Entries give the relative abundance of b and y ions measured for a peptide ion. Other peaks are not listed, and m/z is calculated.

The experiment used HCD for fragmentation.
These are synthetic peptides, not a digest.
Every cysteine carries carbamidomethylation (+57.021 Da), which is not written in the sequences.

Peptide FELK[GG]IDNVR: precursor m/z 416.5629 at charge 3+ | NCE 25
175.119 ... 11 [y1]
252.132 ... 2 [y4²⁺]
274.187 ... 9 [y2]
277.118 ... 51 [b2]
308.674 ... 6 [y5²⁺]
316.674 ... 10 [b4²⁺]
373.216 ... 2 [b5²⁺]
388.230 ... 37 [y3]
390.202 ... 9 [b3]
429.743 ... 20 [y6²⁺]
430.729 ... 2 [b6²⁺]
486.285 ... 45 [y7²⁺]
503.257 ... 100 [y4]
550.807 ... 3 [y8²⁺]
616.341 ... 63 [y5]
632.340 ... 22 [b4]
745.424 ... 3 [b5]
858.479 ... 4 [y6]

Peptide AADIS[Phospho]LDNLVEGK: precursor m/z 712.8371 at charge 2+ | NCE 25
143.081 ... 11 [b2]
147.113 ... 13 [y1]
204.134 ... 39 [y2]
258.108 ... 48 [b3]
333.177 ... 52 [y3]
371.193 ... 23 [b4]
432.245 ... 28 [y4]
545.329 ... 11 [y5]
584.286 ... 22 [y10²⁺]
641.800 ... 14 [y11²⁺]
659.372 ... 22 [y6]
677.319 ... 11 [y12²⁺]
774.399 ... 48 [y7]
887.483 ... 20 [y8]
993.429 ... 16 [b9]
1054.482 ... 100 [y9]
1167.566 ... 16 [y10]
1282.593 ... 13 [y11]

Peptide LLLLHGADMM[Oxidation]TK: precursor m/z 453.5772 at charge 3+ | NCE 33
147.113 ... 11 [y1]
227.175 ... 31 [b2]
248.160 ... 10 [y2]
340.259 ... 1 [b3]
395.196 ... 5 [y3]
417.248 ... 1 [b8²⁺]
453.694 ... 100 [y8²⁺]
510.236 ... 18 [y9²⁺]
526.236 ... 11 [y4]
566.778 ... 17 [y10²⁺]
623.320 ... 14 [y11²⁺]
641.263 ... 4 [y5]
712.300 ... 6 [y6]
769.322 ... 44 [y7]
906.381 ... 14 [y8]
1019.465 ... 2 [y9]

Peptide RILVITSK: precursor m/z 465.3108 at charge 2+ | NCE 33
147.113 ... 64 [y1]
234.145 ... 70 [y2]
270.192 ... 2 [b2]
335.193 ... 36 [y3]
348.742 ... 6 [b6²⁺]
383.277 ... 16 [b3]
448.277 ... 10 [y4]
482.345 ... 100 [b4]
547.345 ... 4 [y5]
595.429 ... 84 [b5]
660.429 ... 4 [y6]
696.477 ... 46 [b6]
773.513 ... 2 [y7]
783.509 ... 26 [b7]

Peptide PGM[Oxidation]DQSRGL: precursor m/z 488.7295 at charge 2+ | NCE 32
132.102 ... 3 [y1]
155.081 ... 45 [b2]
189.123 ... 4 [y2]
302.117 ... 14 [b3]
345.224 ... 7 [y3]
394.671 ... 8 [b7²⁺]
411.692 ... 4 [y7²⁺]
417.144 ... 17 [b4]
423.182 ... 3 [b8²⁺]
432.257 ... 37 [y4]
440.203 ... 3 [y8²⁺]
545.202 ... 3 [b5]
560.315 ... 65 [y5]
675.342 ... 63 [y6]
822.377 ... 27 [y7]
879.399 ... 100 [y8]

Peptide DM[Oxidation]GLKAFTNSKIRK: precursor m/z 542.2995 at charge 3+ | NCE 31
147.113 ... 8 [y1]
263.070 ... 19 [b2]
316.216 ... 15 [y5²⁺]
320.091 ... 19 [b3]
373.238 ... 8 [y6²⁺]
416.298 ... 35 [y3]
423.761 ... 15 [y7²⁺]
433.175 ... 8 [b4]
497.296 ... 15 [y8²⁺]
532.814 ... 42 [y9²⁺]
544.393 ... 19 [y4]
596.862 ... 62 [y10²⁺]
631.425 ... 23 [y5]
632.307 ... 8 [b6]
653.404 ... 15 [y11²⁺]
681.914 ... 100 [y12²⁺]
745.468 ... 19 [y6]
779.376 ... 8 [b7]
846.516 ... 12 [y7]
993.584 ... 8 [y8]
1064.621 ... 8 [y9]

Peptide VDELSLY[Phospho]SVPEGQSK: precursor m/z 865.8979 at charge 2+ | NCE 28
215.103 ... 22 [b2]
234.145 ... 4 [y2]
344.145 ... 36 [b3]
419.225 ... 12 [y4]
457.229 ... 3 [b4]
544.261 ... 3 [b5]
637.787 ... 3 [y11²⁺]
645.320 ... 100 [y6]
694.329 ... 2 [y12²⁺]
744.389 ... 9 [y7]
831.421 ... 25 [y8]
900.375 ... 4 [b7]
1074.450 ... 32 [y9]
1187.534 ... 19 [y10]
1274.566 ... 38 [y11]
1387.651 ... 3 [y12]

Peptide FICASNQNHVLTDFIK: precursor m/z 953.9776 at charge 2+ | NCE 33
147.113 ... 95 [y1]
260.197 ... 62 [y2]
261.160 ... 81 [b2]
407.265 ... 76 [y3]
421.190 ... 98 [b3]
492.228 ... 21 [b4]
522.292 ... 38 [y4]
579.260 ... 10 [b5]
586.269 ... 7 [b10²⁺]
623.340 ... 69 [y5]
664.852 ... 7 [y11²⁺]
693.302 ... 5 [b6]
708.367 ... 14 [y12²⁺]
736.424 ... 86 [y6]
743.886 ... 26 [y13²⁺]
750.849 ... 21 [b13²⁺]
821.361 ... 10 [b7]
823.901 ... 88 [y14²⁺]
824.383 ... 100 [b14²⁺]
835.492 ... 40 [y7]
880.443 ... 7 [y15²⁺]
880.925 ... 12 [b15²⁺]
972.551 ... 43 [y8]
1072.463 ... 29 [b9]
1086.594 ... 38 [y9]
1171.531 ... 29 [b10]
1214.653 ... 19 [y10]
1284.615 ... 19 [b11]
1328.696 ... 26 [y11]
1415.728 ... 38 [y12]
1486.765 ... 40 [y13]
1500.690 ... 43 [b13]
1646.796 ... 36 [y14]
1647.758 ... 33 [b14]

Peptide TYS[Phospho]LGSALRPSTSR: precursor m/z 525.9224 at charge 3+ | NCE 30
175.119 ... 6 [y1]
265.118 ... 21 [b2]
352.196 ... 3 [y6²⁺]
408.738 ... 2 [y7²⁺]
432.117 ... 5 [b3]
444.257 ... 6 [y8²⁺]
487.773 ... 12 [y9²⁺]
516.283 ... 100 [y10²⁺]
547.283 ... 7 [y5]
572.825 ... 41 [y11²⁺]
656.324 ... 46 [y12²⁺]

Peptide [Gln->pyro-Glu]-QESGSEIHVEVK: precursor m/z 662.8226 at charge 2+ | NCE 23
147.113 ... 48 [y1]
241.082 ... 5 [b2]
246.181 ... 95 [y2]
328.114 ... 7 [b3]
375.224 ... 43 [y3]
385.135 ... 18 [b4]
427.243 ... 5 [y7²⁺]
470.759 ... 17 [y8²⁺]
472.167 ... 18 [b5]
474.292 ... 40 [y4]
499.269 ... 22 [y9²⁺]
542.785 ... 72 [y10²⁺]
601.210 ... 27 [b6]
611.351 ... 100 [y5]
714.294 ... 9 [b7]
724.435 ... 46 [y6]
851.353 ... 39 [b8]
853.478 ... 31 [y7]
940.510 ... 13 [y8]
950.421 ... 36 [b9]
997.531 ... 7 [y9]
1079.464 ... 83 [b10]
1084.563 ... 4 [y10]
1178.532 ... 49 [b11]

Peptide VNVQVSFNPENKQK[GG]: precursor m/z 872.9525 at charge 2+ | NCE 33
214.119 ... 100 [b2]
261.156 ... 20 [y1]
313.187 ... 46 [b3]
389.214 ... 11 [y2]
441.246 ... 32 [b4]
517.309 ... 26 [y3]
540.314 ... 8 [b5]
631.352 ... 23 [y4]
857.448 ... 97 [y6]
971.490 ... 27 [y7]
1118.559 ... 16 [y8]
1205.591 ... 56 [y9]
1304.659 ... 22 [y10]
1432.718 ... 5 [y11]